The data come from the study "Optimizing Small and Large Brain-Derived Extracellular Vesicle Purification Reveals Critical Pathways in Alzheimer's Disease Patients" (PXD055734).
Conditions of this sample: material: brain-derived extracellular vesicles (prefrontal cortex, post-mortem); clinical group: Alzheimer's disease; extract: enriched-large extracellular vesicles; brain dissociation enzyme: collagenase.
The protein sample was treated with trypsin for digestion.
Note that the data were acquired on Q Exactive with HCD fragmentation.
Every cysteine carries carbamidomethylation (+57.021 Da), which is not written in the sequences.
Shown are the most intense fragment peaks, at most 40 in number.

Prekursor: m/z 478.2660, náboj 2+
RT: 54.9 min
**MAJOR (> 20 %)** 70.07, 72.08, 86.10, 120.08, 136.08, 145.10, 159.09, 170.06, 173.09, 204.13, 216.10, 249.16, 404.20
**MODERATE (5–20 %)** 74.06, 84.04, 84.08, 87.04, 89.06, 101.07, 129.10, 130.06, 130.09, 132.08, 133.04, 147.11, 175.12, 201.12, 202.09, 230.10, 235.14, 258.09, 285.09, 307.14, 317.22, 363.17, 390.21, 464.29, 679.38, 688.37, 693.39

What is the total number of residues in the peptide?
8 residues in total.

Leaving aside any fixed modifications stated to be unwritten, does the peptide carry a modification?
None.

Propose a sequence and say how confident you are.
LYSQFLGK (prob. 99%)

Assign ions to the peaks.
84.04 is imm Q-NH3; 84.08 is imm K-NH3; 86.10 is imm L/I; 101.07 is imm Q; 120.08 is imm F; 129.10 is y1-H2O; 130.09 is y1-NH3; 136.08 is imm Y; 147.11 is y1; 204.13 is y2; 249.16 is a2; 317.22 is y3; 363.17 is int(SQF); 464.29 is y4; 679.38 is y6

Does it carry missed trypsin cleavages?
The peptide contains none.

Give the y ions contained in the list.
y1, y2, y3, y4 and y6.

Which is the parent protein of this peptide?
Glutathione S-transferase Mu 2 (GSTM2, P28161), residues 137 to 144.

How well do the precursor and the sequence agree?
The calculated m/z comes out at 478.2660, for an error of 0.0 ppm.